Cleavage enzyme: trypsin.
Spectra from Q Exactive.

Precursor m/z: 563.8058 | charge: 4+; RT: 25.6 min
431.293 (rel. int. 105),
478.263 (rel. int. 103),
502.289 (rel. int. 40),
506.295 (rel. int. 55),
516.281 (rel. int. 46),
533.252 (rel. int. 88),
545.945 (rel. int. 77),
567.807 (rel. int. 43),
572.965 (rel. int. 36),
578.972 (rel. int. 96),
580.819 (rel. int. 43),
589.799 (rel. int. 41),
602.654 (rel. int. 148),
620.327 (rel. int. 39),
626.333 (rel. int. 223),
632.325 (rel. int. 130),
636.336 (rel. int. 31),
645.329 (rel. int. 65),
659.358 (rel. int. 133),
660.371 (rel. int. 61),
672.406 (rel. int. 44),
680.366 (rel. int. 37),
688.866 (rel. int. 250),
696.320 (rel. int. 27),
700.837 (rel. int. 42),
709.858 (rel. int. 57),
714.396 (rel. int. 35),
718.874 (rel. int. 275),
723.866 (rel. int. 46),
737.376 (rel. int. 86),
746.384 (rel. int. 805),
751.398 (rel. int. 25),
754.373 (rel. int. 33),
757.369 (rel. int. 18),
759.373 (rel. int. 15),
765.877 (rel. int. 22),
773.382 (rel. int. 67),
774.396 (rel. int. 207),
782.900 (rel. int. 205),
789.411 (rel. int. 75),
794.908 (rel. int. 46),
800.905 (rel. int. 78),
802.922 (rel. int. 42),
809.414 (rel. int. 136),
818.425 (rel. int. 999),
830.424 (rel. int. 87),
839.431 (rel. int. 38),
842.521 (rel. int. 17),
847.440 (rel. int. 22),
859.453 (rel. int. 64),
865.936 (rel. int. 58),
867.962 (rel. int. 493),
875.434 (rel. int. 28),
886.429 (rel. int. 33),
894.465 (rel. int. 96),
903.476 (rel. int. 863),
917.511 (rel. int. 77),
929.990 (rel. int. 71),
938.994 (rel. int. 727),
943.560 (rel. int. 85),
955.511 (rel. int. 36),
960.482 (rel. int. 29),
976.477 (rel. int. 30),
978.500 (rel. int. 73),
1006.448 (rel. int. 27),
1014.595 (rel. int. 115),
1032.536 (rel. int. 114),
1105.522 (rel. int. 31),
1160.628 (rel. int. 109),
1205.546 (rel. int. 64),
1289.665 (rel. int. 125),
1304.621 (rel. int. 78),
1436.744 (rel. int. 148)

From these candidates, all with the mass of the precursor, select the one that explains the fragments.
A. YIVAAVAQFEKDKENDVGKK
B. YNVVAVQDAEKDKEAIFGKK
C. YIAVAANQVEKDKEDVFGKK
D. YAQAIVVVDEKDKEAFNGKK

Answer: A, YIVAAVAQFEKDKENDVGKK.

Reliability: 0.99
Annotated peaks:
y4: 431.293
y14+++: 545.945
y15+++: 578.972
y10++: 580.819
y16+++: 602.654
y17+++: 626.333
y11-H2O++: 636.336
y11++: 645.329
y18+++: 659.358
y6: 660.371
y12-H2O++: 709.858
y12++: 718.874
y13-NH3++: 774.396
y13++: 782.900
y7: 789.411
y14-H2O++: 809.414
y14++: 818.425
y15-NH3++: 859.453
y15++: 867.962
y16-H2O++: 894.465
y16++: 903.476
y8: 917.511
y17-H2O++: 929.990
y17++: 938.994
y9: 1032.536
y10: 1160.628
y11: 1289.665
y12: 1436.744